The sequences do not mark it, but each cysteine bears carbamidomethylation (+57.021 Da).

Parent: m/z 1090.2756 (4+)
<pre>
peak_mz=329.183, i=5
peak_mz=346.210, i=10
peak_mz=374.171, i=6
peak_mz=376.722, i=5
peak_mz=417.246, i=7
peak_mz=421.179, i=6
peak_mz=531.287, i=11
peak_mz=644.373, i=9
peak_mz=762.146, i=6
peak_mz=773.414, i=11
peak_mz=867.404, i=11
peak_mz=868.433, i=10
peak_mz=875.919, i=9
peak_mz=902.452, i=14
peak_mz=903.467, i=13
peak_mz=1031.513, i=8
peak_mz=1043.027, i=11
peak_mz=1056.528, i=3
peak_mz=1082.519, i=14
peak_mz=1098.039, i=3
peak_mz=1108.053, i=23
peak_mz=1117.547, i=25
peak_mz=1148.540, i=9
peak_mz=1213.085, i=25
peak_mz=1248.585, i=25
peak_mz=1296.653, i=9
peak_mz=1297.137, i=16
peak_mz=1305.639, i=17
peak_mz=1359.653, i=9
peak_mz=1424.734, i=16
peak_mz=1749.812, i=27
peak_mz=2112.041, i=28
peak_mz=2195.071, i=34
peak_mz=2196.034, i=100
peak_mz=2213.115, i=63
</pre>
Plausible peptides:
- VLGTGEKPAWHFTPDVTAGFTPDPSPFEQMSQEELNAQAK (90%)
Modifications: none; Molecular formula: C195H289N49O63S; Calculated mass: 4357.0638 Da; Matched intensity: 56%; Cleavages seen: 14 of 39; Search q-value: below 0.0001; Observed mass: 4357.073 Da; Stretches of unproven order: V1-T13, P14-V16, T17-F20, P22-D23, P24-S25, P26-Q29, S31-Q32, Q38-K40
Ions assigned: 346.21 y3, 417.25 y4, 531.29 y5, 644.37 y6, 773.41 y7, 902.45 y8, 1117.55 y10, 1248.59 y11, 1749.81 y15, 1424.73 b13, 868.43 b16^2, 2112.04 b20, 1056.53 b20^2, 2213.12 b21, 1213.09 b23^2, 329.18 y3-17, 2195.07 b21-18, 1098.04 b21-18^2, 374.17 int. PFE

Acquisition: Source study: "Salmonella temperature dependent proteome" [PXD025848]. Derived from Salmonella enterica subsp. enterica serovar Typhimurium str. 14028S. Sample conditions: strain: 14028s (NCTC 12023); genotype: wild type; material: whole cell lysate; treatment: growth temperature 20 °C; medium: LB medium. Protease: trypsin. Acquired on Q Exactive.